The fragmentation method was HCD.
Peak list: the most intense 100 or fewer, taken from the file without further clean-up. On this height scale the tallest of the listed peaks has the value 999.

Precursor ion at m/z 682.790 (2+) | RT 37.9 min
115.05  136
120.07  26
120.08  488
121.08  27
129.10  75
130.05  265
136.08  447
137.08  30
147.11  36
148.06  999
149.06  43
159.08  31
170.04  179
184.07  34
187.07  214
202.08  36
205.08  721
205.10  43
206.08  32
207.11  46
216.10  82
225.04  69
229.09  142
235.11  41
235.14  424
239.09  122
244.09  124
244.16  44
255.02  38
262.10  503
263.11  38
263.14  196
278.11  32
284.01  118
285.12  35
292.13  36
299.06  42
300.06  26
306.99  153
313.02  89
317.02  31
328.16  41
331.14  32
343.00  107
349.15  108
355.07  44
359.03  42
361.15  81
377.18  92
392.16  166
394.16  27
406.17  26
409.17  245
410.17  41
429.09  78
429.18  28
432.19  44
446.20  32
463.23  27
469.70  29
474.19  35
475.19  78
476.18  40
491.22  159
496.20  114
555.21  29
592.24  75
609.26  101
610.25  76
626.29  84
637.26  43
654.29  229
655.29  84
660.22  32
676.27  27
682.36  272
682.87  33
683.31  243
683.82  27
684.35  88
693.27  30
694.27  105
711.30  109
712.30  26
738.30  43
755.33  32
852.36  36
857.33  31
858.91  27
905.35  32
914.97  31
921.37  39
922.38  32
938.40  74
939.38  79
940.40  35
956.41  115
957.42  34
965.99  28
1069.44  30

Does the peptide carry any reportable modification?
No, there is none to report.

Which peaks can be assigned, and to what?
y1 +E 148.06
y2 +G 205.08
y3 +G 262.10
y4 +F 409.17
y5 +S 496.20
y6 +N 610.25
y7 +T 711.30
b2 +YV 263.14
b3 +N 377.18
b4 +N 491.22
b5 +Y 654.29
b6 +T 755.33
b8 +NS 956.41
y1-H2O 130.05
y2-H2O 187.07
y3-H2O 244.09
y6-H2O 592.24
y7-NH3 694.27
y8-NH3 857.33
b4-NH3 474.19
b5-NH3 637.26
b6-NH3 738.30
b7-NH3 852.36
b8-H2O 938.40
b8-NH3 939.38
a2 235.14
a4 463.23
a5 626.29
int GG 115.05
int NS-H2O 184.07
int NS 202.08
int FG 205.10
int SF-CO 207.11
int TN 216.10
int NN 229.09
int SF 235.11
int NY 278.11
int SFG 292.13
int VNN 328.16
int NSF-H2O 331.14
int NSF 349.15
int NNY 392.16
int NSFG 406.17
F immonium 120.08
Y immonium 136.08
F immonium isotope 121.08
Y immonium isotope 137.08
y1 isotope 149.06
y2 isotope 206.08
y3 isotope 263.11
y4 isotope 410.17
b5 isotope 655.29
y7 isotope 712.30
b8 isotope 957.42

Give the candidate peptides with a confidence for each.
- YVNNYTNSFGGE: 99%